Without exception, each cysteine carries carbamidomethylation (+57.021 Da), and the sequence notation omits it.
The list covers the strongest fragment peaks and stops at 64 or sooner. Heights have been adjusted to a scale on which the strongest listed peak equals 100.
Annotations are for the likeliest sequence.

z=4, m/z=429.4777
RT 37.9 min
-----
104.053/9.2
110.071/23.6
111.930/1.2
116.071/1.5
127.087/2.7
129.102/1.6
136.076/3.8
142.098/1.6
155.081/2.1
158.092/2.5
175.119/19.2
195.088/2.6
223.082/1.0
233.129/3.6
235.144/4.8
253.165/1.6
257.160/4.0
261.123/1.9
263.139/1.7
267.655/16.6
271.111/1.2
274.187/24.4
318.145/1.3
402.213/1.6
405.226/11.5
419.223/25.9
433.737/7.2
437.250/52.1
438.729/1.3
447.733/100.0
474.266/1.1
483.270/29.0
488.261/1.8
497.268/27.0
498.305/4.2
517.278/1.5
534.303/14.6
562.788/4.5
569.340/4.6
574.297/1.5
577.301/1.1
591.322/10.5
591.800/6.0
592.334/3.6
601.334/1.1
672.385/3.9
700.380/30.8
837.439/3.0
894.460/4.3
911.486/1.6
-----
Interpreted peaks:
m/z 104.053: Imm-M
m/z 110.071: Imm-H
m/z 127.087: b2-17^2
m/z 136.076: Imm-Y
m/z 155.081: int. GP
m/z 158.092: y1-17
m/z 175.119: y1
m/z 195.088: int. HG
m/z 233.129: int. PY-28
m/z 235.144: int. YV-28
m/z 253.165: b2-17
m/z 257.160: y2-17
m/z 261.123: int. PY
m/z 263.139: int. YV
m/z 267.655: y4^2
m/z 274.187: y2
m/z 318.145: int. GPY
m/z 419.223: b7^2
m/z 437.250: y3
m/z 438.729: b8-18^2
m/z 447.733: b8^2
m/z 488.261: b9-18^2
m/z 497.268: b9^2
m/z 498.305: b4
m/z 517.278: y4-17
m/z 534.303: y4
m/z 562.788: b10^2
m/z 569.340: b5
m/z 574.297: y5-17
m/z 591.322: y5
m/z 672.385: a6
m/z 700.380: b6
m/z 837.439: b7
m/z 894.460: b8
Best match: IRIDAMHGVMGPYVR
Estimated confidence: 0.99
PTMs: none
Precursor mass error: +0.6 ppm
Share of listed intensity explained: 85%
Backbone bonds with an ion: 11 of 14
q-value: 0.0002
Protein match: Phosphoglucomutase-like protein 5 (PGM5, Q15124)
Observed mass: 1713.882 Da
Residues whose order the peaks leave open: I1-D4

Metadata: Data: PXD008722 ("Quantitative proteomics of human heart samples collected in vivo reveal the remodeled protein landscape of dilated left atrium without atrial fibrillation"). Sample source (organism): Homo sapiens. The sample: material: right atrium biopsy; clinical group: mitral valve regurgitation; fraction: 6. Cleavage enzyme: trypsin. Measured on Q Exactive (HCD).